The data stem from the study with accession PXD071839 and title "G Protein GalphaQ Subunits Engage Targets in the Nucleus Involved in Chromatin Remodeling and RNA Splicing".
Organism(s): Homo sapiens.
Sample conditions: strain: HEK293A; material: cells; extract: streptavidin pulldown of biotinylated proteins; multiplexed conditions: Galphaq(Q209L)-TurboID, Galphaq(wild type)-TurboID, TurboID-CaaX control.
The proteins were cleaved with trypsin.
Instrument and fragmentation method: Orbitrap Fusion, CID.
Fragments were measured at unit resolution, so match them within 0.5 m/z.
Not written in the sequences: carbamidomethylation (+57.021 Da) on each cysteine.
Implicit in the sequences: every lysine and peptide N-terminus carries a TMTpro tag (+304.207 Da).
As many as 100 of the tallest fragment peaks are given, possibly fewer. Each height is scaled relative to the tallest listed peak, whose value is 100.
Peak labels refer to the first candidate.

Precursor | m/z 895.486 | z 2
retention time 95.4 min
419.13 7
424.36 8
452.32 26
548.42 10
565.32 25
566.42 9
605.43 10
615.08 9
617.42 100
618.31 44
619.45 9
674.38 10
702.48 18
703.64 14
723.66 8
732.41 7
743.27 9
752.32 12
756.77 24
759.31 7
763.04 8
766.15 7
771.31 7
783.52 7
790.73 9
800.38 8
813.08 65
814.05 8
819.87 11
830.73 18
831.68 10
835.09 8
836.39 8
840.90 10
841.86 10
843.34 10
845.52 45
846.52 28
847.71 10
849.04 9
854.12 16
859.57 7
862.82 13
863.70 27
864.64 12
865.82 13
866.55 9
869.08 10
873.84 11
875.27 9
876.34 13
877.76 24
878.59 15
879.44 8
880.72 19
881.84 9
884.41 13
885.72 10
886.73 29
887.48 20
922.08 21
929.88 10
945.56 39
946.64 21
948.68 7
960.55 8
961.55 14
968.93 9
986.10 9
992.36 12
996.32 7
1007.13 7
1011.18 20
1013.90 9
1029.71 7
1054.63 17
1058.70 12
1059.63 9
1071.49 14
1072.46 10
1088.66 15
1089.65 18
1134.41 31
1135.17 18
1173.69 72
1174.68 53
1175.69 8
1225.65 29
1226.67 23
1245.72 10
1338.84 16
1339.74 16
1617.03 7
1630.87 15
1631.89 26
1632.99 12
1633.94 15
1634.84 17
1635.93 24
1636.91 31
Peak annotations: 617.42 -> y6, 732.41 -> y7 +D, 845.52 -> y8 +I, 960.55 -> y9 +D, 1088.66 -> y10 +Q, 1225.65 -> y11 +H, 1338.84 -> y12 +L, 452.32 -> b1 +F, 565.32 -> b2 +L, 702.48 -> b3 +H, 945.56 -> b5 +QD, 1058.70 -> b6 +I, 1173.69 -> b7 +D, 424.36 -> a1, 886.73 -> parent-H2O^2, 566.42 -> b2 iso1, 618.31 -> y6 iso1, 846.52 -> y8 iso1, 946.64 -> b5 iso1, 1059.63 -> b6 iso1, 1174.68 -> b7 iso1, 1226.67 -> y11 iso1, 1339.74 -> y12 iso1
Candidate peptides:
1. FLHQDIDSGQGIR, 99%
Formula: C72[13C]7H125N21[15N]2O24
Calculated mass: 1788.9443 Da
Share of listed intensity explained: 39%
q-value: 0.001
From protein: Cation-independent mannose-6-phosphate receptor (IGF2R, P11717)
Species: Homo sapiens